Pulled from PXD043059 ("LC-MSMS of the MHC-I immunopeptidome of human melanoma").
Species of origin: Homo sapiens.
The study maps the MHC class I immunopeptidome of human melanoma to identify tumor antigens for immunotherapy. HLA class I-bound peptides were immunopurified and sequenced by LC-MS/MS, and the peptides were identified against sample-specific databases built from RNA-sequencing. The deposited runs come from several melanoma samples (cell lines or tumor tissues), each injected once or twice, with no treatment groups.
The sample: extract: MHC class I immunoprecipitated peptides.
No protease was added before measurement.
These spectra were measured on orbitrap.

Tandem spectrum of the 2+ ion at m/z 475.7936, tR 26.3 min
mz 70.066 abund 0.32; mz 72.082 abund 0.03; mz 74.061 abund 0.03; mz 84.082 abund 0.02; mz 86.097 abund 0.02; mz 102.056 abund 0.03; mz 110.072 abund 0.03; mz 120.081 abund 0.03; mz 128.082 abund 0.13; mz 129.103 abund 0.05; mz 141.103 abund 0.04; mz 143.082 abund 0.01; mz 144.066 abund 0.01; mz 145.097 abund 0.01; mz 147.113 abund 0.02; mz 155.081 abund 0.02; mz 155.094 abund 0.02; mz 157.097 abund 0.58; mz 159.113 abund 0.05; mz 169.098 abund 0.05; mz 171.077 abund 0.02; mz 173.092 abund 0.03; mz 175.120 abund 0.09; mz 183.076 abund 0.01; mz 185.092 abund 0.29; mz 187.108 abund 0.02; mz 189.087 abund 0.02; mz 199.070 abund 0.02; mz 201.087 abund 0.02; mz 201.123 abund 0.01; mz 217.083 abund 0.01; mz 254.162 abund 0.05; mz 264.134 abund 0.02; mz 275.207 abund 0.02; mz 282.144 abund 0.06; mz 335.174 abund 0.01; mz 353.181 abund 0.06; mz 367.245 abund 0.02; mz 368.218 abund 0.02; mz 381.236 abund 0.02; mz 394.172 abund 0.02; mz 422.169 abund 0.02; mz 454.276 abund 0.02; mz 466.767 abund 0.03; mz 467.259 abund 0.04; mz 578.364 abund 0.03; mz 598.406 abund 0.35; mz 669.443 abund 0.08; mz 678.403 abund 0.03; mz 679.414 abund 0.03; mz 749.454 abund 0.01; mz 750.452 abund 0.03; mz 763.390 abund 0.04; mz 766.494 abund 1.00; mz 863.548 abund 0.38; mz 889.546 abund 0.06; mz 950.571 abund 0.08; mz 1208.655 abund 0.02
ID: SPPAPVVKR
P(correct): 99%
Elemental formula: C43H75N13O11
Theoretical neutral mass: 949.5709 Da
Mass error: +1.8 ppm
Intensity explained: 74%
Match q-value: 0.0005
Protein match: Transcription factor SOX-13 (SOX13, Q9UN79)
Measured neutral mass: 949.573 Da
Peak annotations: y1 175.120; y5 598.406; y6 669.443; y7 766.494; y8 863.548; b2 185.092; b3 282.144; b4 353.181; b3-H2O 264.134; b4-H2O 335.174; a2 157.097; int PA-CO 141.103; int PA 169.098; immonium P 70.066; immonium V 72.082; immonium K-NH3 84.082